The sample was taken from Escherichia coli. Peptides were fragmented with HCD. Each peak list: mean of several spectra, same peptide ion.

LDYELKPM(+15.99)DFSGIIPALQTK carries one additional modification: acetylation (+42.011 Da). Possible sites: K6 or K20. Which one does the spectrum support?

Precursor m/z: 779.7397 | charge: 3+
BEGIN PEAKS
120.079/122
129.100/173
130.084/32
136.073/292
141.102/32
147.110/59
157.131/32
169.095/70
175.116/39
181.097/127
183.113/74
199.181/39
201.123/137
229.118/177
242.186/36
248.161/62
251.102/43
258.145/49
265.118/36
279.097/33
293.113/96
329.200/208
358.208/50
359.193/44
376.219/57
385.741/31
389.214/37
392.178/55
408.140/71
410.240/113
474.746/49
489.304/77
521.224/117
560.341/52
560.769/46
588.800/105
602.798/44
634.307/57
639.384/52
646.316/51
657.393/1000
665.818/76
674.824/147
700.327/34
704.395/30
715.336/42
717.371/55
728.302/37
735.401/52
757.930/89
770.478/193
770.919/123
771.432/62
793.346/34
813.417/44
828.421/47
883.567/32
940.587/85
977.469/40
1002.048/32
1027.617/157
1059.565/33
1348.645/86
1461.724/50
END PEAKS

The assignment to K6 agrees with y6++ at 329.200, y6 at 657.393 and y7 at 770.478, while the assignment to K20 does not. The modification is on K6: LDYELK(+42.01)PM(+15.99)DFSGIIPALQTK.

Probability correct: 98%
Interpreted peaks: [(120.079, "Imm-F"), (129.100, "y1-H2O"), (130.084, "y1-NH3"), (136.073, "Imm-Y"), (141.102, "internal PA-CO"), (147.110, "y1"), (169.095, "internal PA"), (201.123, "a2"), (229.118, "b2"), (248.161, "y2"), (251.102, "internal DY-CO"), (258.145, "internal SGI"), (265.118, "internal YE-CO"), (279.097, "internal DY"), (293.113, "internal YE"), (329.200, "y6++"), (358.208, "y3-H2O"), (359.193, "y3-NH3"), (376.219, "y3"), (385.741, "y7++"), (392.178, "b3"), (408.140, "internal DYE"), (410.240, "internal PALQ"), (489.304, "y4"), (521.224, "b4"), (560.341, "y5"), (634.307, "b5"), (639.384, "y6-H2O"), (657.393, "y6"), (770.478, "y7"), (883.567, "y8"), (940.587, "y9"), (1027.617, "y10")]